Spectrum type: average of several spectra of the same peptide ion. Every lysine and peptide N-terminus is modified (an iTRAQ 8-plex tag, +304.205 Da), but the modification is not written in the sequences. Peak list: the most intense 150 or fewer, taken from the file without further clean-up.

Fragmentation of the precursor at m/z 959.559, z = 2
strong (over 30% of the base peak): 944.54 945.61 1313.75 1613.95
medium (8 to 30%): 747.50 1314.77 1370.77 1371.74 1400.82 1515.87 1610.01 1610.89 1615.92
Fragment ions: 747.50 = b4, 944.54 = y6, 945.61 = y6 13C, 1313.75 = b9, 1314.77 = b9 13C, 1370.77 = b10, 1371.74 = b10 13C
Leading candidate: VDDLNLPEIGPK 0.90
Molecular formula: C72[13C]14H144N20[15N]2O26
Calculated monoisotopic mass: 1917.1033 Da
Explained intensity: 66%
Bond coverage: 4 of 11
Source protein: Diaminopimelate epimerase, chloroplastic (DAPF, Q9LFG2)
Order not shown by the fragments: V1-L4, N5-L6, P7-I9, P11-K12

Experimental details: The sample analysed here came from Arabidopsis thaliana. Frag. method: CID. MS2 resolution: low (0.5 m/z tolerance).